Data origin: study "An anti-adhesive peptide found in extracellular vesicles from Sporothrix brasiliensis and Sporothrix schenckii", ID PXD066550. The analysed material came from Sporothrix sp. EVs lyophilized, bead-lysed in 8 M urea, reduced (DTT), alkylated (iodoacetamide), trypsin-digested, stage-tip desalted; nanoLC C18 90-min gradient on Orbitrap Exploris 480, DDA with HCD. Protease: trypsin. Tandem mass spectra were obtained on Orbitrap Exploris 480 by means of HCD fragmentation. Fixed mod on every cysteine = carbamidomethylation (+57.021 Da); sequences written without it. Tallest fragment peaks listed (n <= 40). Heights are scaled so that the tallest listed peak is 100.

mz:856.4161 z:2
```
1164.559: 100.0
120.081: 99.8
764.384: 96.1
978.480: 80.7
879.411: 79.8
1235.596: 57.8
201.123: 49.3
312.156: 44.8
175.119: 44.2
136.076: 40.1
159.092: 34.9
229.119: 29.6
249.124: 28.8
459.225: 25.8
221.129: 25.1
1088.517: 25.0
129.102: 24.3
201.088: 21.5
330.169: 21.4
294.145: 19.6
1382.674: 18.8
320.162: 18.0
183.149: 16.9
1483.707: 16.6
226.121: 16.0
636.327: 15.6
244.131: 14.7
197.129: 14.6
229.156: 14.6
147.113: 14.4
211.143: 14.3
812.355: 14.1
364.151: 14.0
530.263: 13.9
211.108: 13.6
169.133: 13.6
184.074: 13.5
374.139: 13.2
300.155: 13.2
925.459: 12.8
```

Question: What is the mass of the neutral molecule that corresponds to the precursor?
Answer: The m/z less the proton mass (1.00728), all multiplied by 2, is 1710.818 Da.

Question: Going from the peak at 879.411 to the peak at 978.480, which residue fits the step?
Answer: gap=99.069; residue=valine (V); residue mass=99.068

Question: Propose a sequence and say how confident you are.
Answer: EVTFAWVDGAFWQR
Estimated confidence: firm

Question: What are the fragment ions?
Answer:
m/z 175.119: y1
m/z 636.327: y4
m/z 764.384: y6
m/z 879.411: y7
m/z 978.480: y8
m/z 1164.559: y9
m/z 1235.596: y10
m/z 1382.674: y11
m/z 1483.707: y12
m/z 229.119: b2
m/z 330.169: b3
m/z 211.108: b2-H2O
m/z 312.156: b3-H2O
m/z 459.225: b4-H2O
m/z 530.263: b5-H2O
m/z 201.123: a2
m/z 221.129: int. TF-CO
m/z 249.124: int. TF
m/z 320.162: int. TFA
m/z 120.081: Imm-F
m/z 159.092: Imm-W